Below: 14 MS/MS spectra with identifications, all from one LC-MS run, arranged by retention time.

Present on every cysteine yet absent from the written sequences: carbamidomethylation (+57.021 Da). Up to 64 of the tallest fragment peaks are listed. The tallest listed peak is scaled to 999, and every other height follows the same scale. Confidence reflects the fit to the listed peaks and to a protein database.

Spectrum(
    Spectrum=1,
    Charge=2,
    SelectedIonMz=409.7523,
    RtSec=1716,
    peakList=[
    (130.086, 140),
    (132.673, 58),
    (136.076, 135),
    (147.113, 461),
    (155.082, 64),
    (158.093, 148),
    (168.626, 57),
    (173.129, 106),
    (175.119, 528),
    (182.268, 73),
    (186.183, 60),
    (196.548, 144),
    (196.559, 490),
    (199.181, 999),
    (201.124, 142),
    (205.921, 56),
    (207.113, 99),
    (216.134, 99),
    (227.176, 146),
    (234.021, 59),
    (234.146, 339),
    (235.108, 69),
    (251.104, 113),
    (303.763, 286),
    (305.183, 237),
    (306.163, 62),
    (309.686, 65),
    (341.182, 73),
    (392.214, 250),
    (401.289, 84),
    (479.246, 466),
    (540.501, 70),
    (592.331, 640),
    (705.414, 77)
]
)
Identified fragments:
mz,ion
147.113,y_1+ +K
234.146,y_2+ +S
305.183,y_3+ +A
392.214,y_4+ +S
479.246,y_5+ +S
592.331,y_6+ +I
705.414,y_7+ +L
227.176,b_2+ +LL
130.086,y_1-NH3+
216.134,y_2-H2O+
199.181,a_2+
173.129,int(IS-CO)
201.124,int(IS)
Proposed peptide: LLISSASK [secure, 99%]
Error: -1.1 ppm
Order not shown by the fragments: none

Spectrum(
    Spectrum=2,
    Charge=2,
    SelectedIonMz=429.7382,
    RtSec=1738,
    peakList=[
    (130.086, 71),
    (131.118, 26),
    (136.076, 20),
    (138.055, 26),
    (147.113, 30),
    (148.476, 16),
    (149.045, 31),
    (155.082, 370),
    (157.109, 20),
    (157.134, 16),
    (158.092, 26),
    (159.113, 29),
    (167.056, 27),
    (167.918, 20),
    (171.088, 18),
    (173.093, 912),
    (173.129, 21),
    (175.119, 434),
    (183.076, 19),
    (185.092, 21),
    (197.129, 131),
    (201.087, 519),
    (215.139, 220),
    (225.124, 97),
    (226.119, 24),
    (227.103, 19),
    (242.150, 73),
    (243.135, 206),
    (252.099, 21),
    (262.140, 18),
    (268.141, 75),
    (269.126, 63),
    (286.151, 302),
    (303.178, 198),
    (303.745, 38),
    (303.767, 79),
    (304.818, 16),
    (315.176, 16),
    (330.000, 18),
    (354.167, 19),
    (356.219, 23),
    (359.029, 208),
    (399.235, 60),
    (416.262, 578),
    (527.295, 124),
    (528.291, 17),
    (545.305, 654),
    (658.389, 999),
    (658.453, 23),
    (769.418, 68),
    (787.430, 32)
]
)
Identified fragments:
mz,ion
175.119,y_1+ +R
303.178,y_2+ +Q
416.262,y_3+ +I
545.305,y_4+ +E
658.389,y_5+ +L
787.430,y_6+ +E
201.087,b_2+ +AE
157.109,y_1-H2O+
158.092,y_1-NH3+
286.151,y_2-NH3+
399.235,y_3-NH3+
527.295,y_4-H2O+
769.418,y_6-H2O+
183.076,b_2-H2O+
173.093,a_2+
215.139,int(EL-CO)
225.124,int(EL-H2O)
242.150,int(IQ)
243.135,int(EL)
356.219,int(LEI)
Proposed peptide: AELEIQR [probable, 95%]
Error: +1.4 ppm
Order not shown by the fragments: none

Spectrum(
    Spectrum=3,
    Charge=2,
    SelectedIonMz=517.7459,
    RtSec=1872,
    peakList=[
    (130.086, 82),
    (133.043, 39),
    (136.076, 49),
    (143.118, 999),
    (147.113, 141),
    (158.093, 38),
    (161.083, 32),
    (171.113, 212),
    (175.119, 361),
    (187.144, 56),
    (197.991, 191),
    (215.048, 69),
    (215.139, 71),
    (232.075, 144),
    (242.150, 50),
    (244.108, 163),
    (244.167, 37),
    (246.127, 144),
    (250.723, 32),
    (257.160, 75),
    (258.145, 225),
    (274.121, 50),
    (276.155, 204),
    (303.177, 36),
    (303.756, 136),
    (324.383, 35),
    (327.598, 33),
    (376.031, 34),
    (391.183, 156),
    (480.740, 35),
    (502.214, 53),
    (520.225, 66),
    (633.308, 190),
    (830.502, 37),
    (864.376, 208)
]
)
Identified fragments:
mz,ion
147.113,y_1+ +K
276.155,y_2+ +E
391.183,y_3+ +D
520.225,y_4+ +E
633.308,y_5+ +L
864.376,y_7+ +AC
171.113,b_2+ +GI
242.150,b_3+ +A
130.086,y_1-NH3+
258.145,y_2-H2O+
502.214,y_4-H2O+
143.118,a_2+
232.075,int(AC)
246.127,int(CL-CO)
274.121,int(CL)
133.043,immonium C(cam)
Proposed peptide: GIACLEDEK [secure, 99%]
Error: +2.2 ppm
Order not shown by the fragments: G1-I2

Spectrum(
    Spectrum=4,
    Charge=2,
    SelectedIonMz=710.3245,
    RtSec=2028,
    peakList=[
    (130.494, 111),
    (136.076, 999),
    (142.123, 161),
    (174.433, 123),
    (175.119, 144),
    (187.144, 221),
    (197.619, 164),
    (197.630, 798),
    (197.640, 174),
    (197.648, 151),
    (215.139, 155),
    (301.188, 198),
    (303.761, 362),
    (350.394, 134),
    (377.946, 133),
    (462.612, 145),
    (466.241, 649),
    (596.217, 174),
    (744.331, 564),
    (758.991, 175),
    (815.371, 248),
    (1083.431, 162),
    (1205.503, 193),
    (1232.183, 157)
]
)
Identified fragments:
mz,ion
175.119,y_1+ +R
466.241,y_4+ +YAG
744.331,y_6+ +YD
815.371,y_7+ +A
1205.503,y_11+
215.139,b_2+ +LT
187.144,a_2+
136.076,immonium Y
Proposed peptide: LTSDSTAYDYAGR [probable, 90%]
Error: +2.2 ppm
Order not shown by the fragments: L1-T2, S3-T6, Y8-D9, Y10-G12

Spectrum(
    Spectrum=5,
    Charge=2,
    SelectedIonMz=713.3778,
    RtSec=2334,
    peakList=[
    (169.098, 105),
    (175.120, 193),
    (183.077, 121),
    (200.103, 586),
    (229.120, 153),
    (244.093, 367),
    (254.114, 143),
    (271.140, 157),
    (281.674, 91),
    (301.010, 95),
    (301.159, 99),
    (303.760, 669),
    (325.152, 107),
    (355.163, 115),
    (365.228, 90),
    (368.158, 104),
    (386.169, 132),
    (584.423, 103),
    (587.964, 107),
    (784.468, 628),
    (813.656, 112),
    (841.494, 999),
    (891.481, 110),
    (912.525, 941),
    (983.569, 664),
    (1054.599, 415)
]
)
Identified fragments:
mz,ion
175.120,y_1+ +R
784.468,y_8+
841.494,y_9+ +G
912.525,y_10+ +A
983.569,y_11+ +A
1054.599,y_12+ +A
244.093,b_3+ +GDA
200.103,int(AQ)
271.140,int(AQA)
386.169,int(DAQA)
Proposed peptide: GDAQAAAGPGGVSVLR [probable, 90%]
Error: +2.7 ppm
Order not shown by the fragments: G1-A3, P9-L15

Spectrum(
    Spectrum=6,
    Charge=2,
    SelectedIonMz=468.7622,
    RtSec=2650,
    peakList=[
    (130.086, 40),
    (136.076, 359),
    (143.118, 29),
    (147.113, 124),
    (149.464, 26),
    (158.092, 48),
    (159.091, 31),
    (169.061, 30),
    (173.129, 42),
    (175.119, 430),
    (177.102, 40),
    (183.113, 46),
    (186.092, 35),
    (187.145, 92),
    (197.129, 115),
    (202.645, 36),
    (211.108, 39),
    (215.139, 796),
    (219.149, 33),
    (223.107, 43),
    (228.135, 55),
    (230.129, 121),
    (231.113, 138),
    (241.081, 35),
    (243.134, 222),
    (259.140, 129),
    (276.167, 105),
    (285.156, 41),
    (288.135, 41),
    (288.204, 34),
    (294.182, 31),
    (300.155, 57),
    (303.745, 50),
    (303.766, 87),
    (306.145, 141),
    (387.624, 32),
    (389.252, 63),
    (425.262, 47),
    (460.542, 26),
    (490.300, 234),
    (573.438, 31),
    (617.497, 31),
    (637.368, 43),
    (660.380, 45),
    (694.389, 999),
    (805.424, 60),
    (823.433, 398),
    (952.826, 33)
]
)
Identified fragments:
mz,ion
175.119,y_1+ +R
276.167,y_2+ +T
389.252,y_3+ +L
490.300,y_4+ +T
637.368,y_5+ +F
694.389,y_6+ +G
823.433,y_7+ +E
243.134,b_2+ +LE
300.155,b_3+ +G
158.092,y_1-NH3+
259.140,y_2-NH3+
805.424,y_7-H2O+
215.139,a_2+
288.135,int(GFT-H2O)
306.145,int(GFT)
Proposed peptide: LEGFTLTR [secure, 99%]
Error: +2.4 ppm
Order not shown by the fragments: none

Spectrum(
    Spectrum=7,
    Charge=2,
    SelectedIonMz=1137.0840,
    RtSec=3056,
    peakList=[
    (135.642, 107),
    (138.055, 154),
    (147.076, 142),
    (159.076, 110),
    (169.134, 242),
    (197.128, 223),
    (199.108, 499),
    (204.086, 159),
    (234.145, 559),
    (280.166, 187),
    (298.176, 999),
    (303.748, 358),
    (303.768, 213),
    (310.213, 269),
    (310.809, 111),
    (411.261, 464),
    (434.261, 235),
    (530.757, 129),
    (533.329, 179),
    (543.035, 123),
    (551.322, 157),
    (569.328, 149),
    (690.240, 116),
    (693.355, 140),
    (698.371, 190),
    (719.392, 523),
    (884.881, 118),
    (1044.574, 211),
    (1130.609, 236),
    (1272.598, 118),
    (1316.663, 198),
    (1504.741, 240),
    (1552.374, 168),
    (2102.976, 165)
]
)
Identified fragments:
mz,ion
234.145,y_2+ +SK
434.261,y_4+ +TV
533.329,y_5+ +V
719.392,y_7+ +GE
1130.609,y_11+
1316.663,y_13+ +GE
1504.741,y_15+ +ST
199.108,b_2+ +TP
298.176,b_3+ +V
411.261,b_4+ +L
569.328,b_6+ +SA
698.371,b_7+ +E
280.166,b_3-H2O+
551.322,b_6-H2O+
159.076,int(SA)
169.134,int(PV-CO)
197.128,int(PV)
310.213,int(PVL)
Proposed peptide: TPVLSAEASTGESPNLGEVTVSK [secure, 99%]
Error: +4.4 ppm
Order not shown by the fragments: T1-P2, S5-A6, S9-T10, G11-E12, S13-L16, G17-E18, T20-V21, S22-K23

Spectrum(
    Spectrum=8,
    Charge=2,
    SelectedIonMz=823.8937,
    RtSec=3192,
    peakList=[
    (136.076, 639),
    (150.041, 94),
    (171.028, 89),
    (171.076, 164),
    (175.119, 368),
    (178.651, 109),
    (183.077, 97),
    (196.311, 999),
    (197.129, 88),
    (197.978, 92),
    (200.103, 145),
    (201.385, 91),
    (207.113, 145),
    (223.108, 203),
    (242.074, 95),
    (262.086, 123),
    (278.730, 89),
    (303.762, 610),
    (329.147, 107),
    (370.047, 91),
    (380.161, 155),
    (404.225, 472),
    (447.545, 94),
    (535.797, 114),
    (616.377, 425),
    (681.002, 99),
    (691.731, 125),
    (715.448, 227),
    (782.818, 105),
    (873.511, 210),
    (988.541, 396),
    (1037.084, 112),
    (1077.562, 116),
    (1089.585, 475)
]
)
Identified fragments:
mz,ion
175.119,y_1+ +R
404.225,y_3+ +QT
616.377,y_5+ +LV
715.448,y_6+ +V
873.511,y_8+ +SA
988.541,y_9+ +D
1089.585,y_10+ +T
380.161,b_3-H2O+
223.108,a_2+
262.086,int(CT)
136.076,immonium Y
Proposed peptide: YSFCTDSAVLVQTR [probable, 90%]
Error: -2.5 ppm
Order not shown by the fragments: Y1-C4, S7-A8, L10-V11, Q12-T13

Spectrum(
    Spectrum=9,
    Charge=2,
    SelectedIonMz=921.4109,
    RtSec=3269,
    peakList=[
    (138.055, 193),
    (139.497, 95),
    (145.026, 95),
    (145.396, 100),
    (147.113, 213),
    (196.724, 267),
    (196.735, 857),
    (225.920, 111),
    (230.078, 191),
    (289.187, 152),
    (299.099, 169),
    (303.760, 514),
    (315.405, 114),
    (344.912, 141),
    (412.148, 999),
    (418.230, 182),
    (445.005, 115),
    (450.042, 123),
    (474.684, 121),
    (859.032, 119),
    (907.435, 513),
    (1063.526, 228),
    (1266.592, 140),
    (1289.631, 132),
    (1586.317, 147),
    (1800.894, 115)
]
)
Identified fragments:
mz,ion
147.113,y_1+ +K
289.187,y_3+ +AA
418.230,y_4+ +E
907.435,y_9+
1063.526,y_11+ +GV
412.148,b_4-H2O+
Proposed peptide: [Acetyl]-ADNSFSDGVSSDSLEAAK [probable, 90%]
Error: +6.0 ppm
Order not shown by the fragments: A1-D7, G8-V9, S10-L14

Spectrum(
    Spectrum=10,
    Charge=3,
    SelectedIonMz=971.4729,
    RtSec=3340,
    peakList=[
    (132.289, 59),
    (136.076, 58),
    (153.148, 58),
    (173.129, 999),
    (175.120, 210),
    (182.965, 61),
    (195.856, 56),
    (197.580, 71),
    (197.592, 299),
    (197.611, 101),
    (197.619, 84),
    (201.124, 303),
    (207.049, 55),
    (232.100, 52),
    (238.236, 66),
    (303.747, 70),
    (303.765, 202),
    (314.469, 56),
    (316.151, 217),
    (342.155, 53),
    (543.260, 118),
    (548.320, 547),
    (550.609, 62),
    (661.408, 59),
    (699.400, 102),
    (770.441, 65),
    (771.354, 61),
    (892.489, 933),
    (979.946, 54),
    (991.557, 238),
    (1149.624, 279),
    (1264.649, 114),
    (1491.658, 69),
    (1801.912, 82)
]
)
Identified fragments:
mz,ion
175.120,y_1+ +R
548.320,y_4+ +PLY
661.408,y_5+ +I
892.489,y_8+ +GSS
991.557,y_9+ +V
1149.624,y_11+ +GT
1264.649,y_12+ +D
201.124,b_2+ +SL
316.151,b_3+ +D
173.129,a_2+
136.076,immonium Y
Proposed peptide: SLDSTETYSQHAQSLDGTVGSSIPLYR [probable, 90%]
Error: +4.6 ppm
Order not shown by the fragments: S1-L2, S4-L15, G17-T18, G20-S22, P24-Y26

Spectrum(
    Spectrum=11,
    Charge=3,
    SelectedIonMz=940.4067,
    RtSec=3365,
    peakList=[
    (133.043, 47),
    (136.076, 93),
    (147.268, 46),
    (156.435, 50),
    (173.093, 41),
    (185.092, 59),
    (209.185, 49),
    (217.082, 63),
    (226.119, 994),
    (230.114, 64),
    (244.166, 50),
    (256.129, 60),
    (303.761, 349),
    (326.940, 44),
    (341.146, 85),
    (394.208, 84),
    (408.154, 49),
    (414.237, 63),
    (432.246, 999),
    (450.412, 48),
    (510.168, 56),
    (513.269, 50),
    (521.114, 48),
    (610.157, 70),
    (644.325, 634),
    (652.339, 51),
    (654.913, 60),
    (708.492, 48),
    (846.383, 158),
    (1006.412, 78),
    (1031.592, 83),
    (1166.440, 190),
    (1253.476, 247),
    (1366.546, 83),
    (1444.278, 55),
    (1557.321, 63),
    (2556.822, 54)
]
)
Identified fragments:
mz,ion
432.246,y_4+
644.325,y_6+ +PD
846.383,y_8+ +SD
1006.412,y_9+ +C
1166.440,y_10+ +C
1253.476,y_11+ +S
1366.546,y_12+ +L
414.237,y_4-H2O+
185.092,int(PS)
217.082,int(TD)
226.119,int(PQ)
256.129,int(PAS)
341.146,int(DPQ)
394.208,int(PQPA)
513.269,int(PASSGL)
133.043,immonium C(cam)
Proposed peptide: [Acetyl]-ADPQPASSGLTDEAALSCCSDPDPSTK [probable, 90%]
Error: +2.6 ppm
Order not shown by the fragments: A1-A15, S20-D21, P22-D23, P24-K27

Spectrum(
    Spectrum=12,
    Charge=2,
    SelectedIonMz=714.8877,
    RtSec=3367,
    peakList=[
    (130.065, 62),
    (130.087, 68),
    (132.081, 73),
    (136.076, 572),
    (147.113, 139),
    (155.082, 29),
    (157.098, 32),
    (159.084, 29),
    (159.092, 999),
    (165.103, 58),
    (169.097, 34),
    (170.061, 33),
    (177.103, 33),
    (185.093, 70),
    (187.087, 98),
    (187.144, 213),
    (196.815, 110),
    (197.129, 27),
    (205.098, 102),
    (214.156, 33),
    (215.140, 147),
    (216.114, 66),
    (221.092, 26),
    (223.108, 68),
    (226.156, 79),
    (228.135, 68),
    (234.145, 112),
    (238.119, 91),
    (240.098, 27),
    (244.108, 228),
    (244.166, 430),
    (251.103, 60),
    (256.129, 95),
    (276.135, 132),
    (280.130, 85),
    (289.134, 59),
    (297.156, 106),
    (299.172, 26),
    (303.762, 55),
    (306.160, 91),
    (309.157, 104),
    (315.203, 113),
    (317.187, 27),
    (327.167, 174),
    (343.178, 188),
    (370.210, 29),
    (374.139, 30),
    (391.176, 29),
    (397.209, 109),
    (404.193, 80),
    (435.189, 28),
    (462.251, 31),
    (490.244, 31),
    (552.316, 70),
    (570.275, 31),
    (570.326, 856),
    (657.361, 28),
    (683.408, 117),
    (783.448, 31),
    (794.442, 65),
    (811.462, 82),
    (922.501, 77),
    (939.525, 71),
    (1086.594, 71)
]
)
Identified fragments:
mz,ion
147.113,y_1+ +K
244.166,y_2+ +P
315.203,y_3+ +A
570.326,y_6+ +PGT
683.408,y_7+ +I
811.462,y_8+ +Q
939.525,y_9+ +Q
1086.594,y_10+ +F
157.098,b_2+ +VG
343.178,b_3+ +W
490.244,b_4+ +F
130.087,y_1-NH3+
226.156,y_2-H2O+
552.316,y_6-H2O+
794.442,y_8-NH3+
922.501,y_9-NH3+
462.251,a_4+
155.082,int(PG)
169.097,int(AP)
216.114,int(GW-CO)
238.119,int(PGT-H2O)
244.108,int(GW)
256.129,int(PGT)
276.135,int(FQ)
327.167,int(PGTA)
370.210,int(QQI)
391.176,int(GWF)
404.193,int(FQQ)
159.092,immonium W
Proposed peptide: VGWFQQIPGTAPK [secure, 99%]
Error: +3.3 ppm
Order not shown by the fragments: V1-G2, P8-T10

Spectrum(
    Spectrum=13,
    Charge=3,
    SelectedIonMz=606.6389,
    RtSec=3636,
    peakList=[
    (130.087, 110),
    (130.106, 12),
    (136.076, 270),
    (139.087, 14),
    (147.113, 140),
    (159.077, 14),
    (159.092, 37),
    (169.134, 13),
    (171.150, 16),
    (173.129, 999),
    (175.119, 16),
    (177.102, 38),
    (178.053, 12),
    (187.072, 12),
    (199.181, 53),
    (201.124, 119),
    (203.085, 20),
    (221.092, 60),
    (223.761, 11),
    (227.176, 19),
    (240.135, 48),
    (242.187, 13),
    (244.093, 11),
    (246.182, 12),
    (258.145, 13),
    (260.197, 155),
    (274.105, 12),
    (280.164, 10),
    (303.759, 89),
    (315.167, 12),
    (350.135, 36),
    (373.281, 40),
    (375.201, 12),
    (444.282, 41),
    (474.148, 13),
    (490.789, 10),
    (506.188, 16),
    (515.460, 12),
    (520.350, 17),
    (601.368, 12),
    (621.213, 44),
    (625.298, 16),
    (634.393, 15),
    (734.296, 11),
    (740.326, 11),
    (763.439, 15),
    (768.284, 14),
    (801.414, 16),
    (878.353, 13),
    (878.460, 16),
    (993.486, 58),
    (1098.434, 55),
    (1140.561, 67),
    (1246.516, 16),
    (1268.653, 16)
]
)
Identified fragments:
mz,ion
147.113,y_1+ +K
260.197,y_2+ +L
373.281,y_3+ +I
520.350,y_4+ +F
634.393,y_5+ +N
763.439,y_6+ +E
878.460,y_7+ +D
993.486,y_8+ +D
1140.561,y_9+ +F
1268.653,y_10+ +K
201.124,b_2+ +SI
130.087,y_1-NH3+
242.187,y_2-H2O+
173.129,a_2+
159.077,int(GE-CO)
187.072,int(GE)
199.181,int(IL-CO)
221.092,int(YG)
227.176,int(IL)
240.135,int(EK-H2O)
244.093,int(EN)
258.145,int(EK)
315.167,int(GEK)
350.135,int(YGE)
375.201,int(NFI)
474.148,int(DDEN)
506.188,int(DENF)
136.076,immonium Y
Proposed peptide: SIYGEKFDDENFILK [secure, 98%]
Error: +3.6 ppm
Order not shown by the fragments: S1-I2, Y3-E5

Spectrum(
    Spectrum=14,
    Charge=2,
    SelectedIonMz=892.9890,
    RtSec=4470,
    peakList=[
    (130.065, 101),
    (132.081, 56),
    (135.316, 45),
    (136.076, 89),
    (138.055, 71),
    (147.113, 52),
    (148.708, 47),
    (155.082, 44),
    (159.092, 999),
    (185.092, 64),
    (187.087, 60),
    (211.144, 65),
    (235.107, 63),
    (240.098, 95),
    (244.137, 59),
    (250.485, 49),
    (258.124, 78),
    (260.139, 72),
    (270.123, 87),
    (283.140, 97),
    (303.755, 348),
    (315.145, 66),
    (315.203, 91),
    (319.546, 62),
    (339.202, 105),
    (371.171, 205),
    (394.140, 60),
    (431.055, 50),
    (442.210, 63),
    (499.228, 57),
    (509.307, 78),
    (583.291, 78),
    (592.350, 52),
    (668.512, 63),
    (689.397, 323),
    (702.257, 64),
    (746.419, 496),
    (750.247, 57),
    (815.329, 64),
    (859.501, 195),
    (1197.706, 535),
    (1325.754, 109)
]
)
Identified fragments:
mz,ion
147.113,y_1+ +K
592.350,y_5+
689.397,y_6+ +P
746.419,y_7+ +G
859.501,y_8+ +L
1197.706,y_11+ +PLQ
1325.754,y_13+ +GA
185.092,b_2-H2O+
371.171,b_3-H2O+
442.210,b_4-H2O+
499.228,b_5-H2O+
155.082,int(GP)
211.144,int(PL)
258.124,int(WA)
283.140,int(PGQ)
315.145,int(WAG)
339.202,int(PLQ)
509.307,int(PLQLG)
159.092,immonium W
Proposed peptide: TTWAGAPLQLGPGQFLK [probable, 90%]
Error: +0.8 ppm
Order not shown by the fragments: T1-A4, G5-A6, P7-Q9, G13-L16

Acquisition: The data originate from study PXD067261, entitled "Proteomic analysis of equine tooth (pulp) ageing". Sample species: Equus caballus. Label-free proteomics of horse cheek tooth dental pulp to characterise protein changes with ageing and dental disease. Teeth came from mature adult, old healthy and diseased (apical infection) horses, with old healthy teeth as age-matched controls for disease. Conditions of this sample: material: dental pulp of cheek tooth; extract: guanidine hydrochloride extract. Cleavage enzyme: trypsin. MS/MS acquired on Q Exactive HF.